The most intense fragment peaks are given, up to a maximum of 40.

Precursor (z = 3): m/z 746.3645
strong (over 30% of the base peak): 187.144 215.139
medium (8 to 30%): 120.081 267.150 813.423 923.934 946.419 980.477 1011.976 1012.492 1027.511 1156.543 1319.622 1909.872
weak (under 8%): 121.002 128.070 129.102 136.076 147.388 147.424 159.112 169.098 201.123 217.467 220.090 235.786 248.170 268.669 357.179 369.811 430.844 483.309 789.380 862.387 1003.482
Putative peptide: TLLSVEQM[Oxidation]YEDVSQDHAKK - very high, 99%
Calculated mass: 2236.0682 Da; Bond coverage: 9 of 18; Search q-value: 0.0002
Labelled peaks: y4+ at 483.309, y7+ at 813.423, y9+ at 1027.511, y10+ at 1156.543, y11+ at 1319.622, y14++ at 862.387, y16+ at 1909.872, y17++ at 1011.976, b2+ at 215.139, b16++ at 946.419, y1-H2O+ at 129.102, y17-NH3++ at 1003.482, a2+ at 187.144, int. LS at 201.123, int. VEQ at 357.179, imm(Y) at 136.076

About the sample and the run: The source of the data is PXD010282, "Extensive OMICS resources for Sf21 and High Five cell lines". Species in the dataset: Spodoptera frugiperda and Trichoplusia ni. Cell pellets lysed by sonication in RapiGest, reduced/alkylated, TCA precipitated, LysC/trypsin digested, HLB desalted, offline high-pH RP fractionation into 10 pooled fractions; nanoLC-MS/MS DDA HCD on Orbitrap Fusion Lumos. The sample: strain: High Five; material: cells; extract: tryptic peptides, high pH reversed-phase prefractionated; method: MaxQuant Andromeda peak list, HCD FTMS. Enzyme: trypsin. Peaks come from MaxQuant's processed lists, in which most multiply charged fragments are given as 1+.